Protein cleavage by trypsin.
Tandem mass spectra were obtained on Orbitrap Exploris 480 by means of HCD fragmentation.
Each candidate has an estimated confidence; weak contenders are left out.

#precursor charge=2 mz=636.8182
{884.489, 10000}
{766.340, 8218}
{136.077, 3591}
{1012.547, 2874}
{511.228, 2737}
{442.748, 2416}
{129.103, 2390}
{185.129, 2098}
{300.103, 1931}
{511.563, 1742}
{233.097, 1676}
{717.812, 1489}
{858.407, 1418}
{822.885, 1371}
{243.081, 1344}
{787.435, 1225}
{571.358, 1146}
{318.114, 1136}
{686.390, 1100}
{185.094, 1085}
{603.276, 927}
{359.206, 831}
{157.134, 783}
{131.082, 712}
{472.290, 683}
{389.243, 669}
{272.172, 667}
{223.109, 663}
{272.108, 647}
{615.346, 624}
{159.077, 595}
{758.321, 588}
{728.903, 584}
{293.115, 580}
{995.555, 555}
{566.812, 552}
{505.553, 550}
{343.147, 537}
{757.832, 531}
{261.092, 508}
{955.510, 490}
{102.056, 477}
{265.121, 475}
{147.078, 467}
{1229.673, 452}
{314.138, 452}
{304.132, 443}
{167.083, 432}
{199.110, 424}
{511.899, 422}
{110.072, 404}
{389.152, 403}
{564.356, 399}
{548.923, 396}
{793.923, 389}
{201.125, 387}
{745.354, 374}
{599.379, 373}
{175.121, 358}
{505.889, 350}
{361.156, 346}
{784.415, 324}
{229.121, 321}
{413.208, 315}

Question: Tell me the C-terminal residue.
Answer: Arginine, symbol R.

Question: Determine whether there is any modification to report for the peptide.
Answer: Modifications to report: none.

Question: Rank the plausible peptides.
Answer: EMGAPTDVLSPR
Match confidence: confident

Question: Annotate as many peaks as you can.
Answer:
ion	m/z
a1	102.056
y1	175.121
a2	233.097
b2-H2O	243.081
b2	261.092
y2	272.172
b3-H2O	300.103
int. PTD	314.138
b3	318.114
y3	359.206
a4	361.156
b4	389.152
int. PTDV	413.208
y8++	442.748
y4	472.290
y5	571.358
y6	686.390
y7	787.435
y8	884.489
y10	1012.547

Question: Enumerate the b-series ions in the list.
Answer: b2, b3 and b4.